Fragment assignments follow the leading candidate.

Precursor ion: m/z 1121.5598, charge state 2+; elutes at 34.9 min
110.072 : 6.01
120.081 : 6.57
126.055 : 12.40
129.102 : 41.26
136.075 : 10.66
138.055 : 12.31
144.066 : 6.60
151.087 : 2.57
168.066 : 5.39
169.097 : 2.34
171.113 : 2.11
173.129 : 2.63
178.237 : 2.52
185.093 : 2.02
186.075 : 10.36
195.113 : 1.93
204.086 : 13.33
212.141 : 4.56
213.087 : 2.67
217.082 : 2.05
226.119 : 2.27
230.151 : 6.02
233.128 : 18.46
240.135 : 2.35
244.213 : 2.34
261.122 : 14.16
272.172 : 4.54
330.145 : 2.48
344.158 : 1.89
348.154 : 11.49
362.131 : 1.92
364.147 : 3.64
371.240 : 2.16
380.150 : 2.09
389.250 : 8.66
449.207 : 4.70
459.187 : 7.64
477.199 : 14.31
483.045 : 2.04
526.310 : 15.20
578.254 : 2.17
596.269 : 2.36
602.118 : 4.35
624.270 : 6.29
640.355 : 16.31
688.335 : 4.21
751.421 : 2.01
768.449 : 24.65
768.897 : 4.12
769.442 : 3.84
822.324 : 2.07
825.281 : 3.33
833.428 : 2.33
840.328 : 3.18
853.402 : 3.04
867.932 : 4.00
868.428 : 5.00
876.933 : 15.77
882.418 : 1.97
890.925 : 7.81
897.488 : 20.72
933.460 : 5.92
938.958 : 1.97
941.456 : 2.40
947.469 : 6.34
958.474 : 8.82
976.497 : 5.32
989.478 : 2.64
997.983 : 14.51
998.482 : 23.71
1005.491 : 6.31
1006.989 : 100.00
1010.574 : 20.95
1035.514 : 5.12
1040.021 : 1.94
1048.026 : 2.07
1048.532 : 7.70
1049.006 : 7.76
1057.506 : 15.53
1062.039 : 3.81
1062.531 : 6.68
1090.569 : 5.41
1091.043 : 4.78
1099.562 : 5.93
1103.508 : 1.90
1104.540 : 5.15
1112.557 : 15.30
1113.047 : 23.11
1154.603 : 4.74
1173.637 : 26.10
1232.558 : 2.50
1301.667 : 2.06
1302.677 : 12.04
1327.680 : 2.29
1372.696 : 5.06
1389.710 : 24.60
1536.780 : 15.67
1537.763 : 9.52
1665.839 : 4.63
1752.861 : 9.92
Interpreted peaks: 1006.989: y16^2, 1173.637: y9, 768.449: y6, 1389.710: y11, 998.482: y16-17^2, 1113.047: parent-17^2, 1010.574: y8, 897.488: y7, 233.128: int(PY-28), 640.355: y5, 876.933: y14^2, 1536.780: y12, 1057.506: y17^2, 1112.557: parent-18^2, 526.310: y4, 997.983: y16-18^2, 477.199: int(PYSE), 261.122: int(PY), 1302.677: y10, 348.154: int(PYS), 136.075: imm(Y), 1752.861: y14, 958.474: y15^2, 389.250: y3, 1049.006: y17-17^2, 1062.531: b17^2 13C, 120.081: imm(F), 1005.491: b16^2, 624.270: int(PYSEF), 230.151: b2, 110.072: imm(H), 1372.696: y11-17, 868.428: y14-17^2, 1665.839: y13, 212.141: b2-18, 688.335: b6-18, 768.897: y12^2, 867.932: y14-18^2, 1062.039: b17^2, 853.402: b7, 1232.558: b10, 330.145: int(PYS-18), 833.428: y13^2, 371.240: y3-18, 217.082: int(SE), 751.421: y6-17
First choice: KTPYSEFSEYLEKNHRIT (0.99)
Modifications: none
Calculated mass: 2241.1066 Da
Precursor error: -0.7 ppm
From protein: Small ribosomal subunit protein uS5 (LOC103510157, Q0PXW7)
Location: 250-267
Protein's organism: Diaphorina citri
Observed mass: 2241.105 Da
Residues whose order the peaks leave open: none

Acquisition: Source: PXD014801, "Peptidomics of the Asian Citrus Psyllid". The sample originates from Diaphorina citri. Take into account that no protease digestion was applied to these peptides. Source instrument: Orbitrap Fusion Lumos.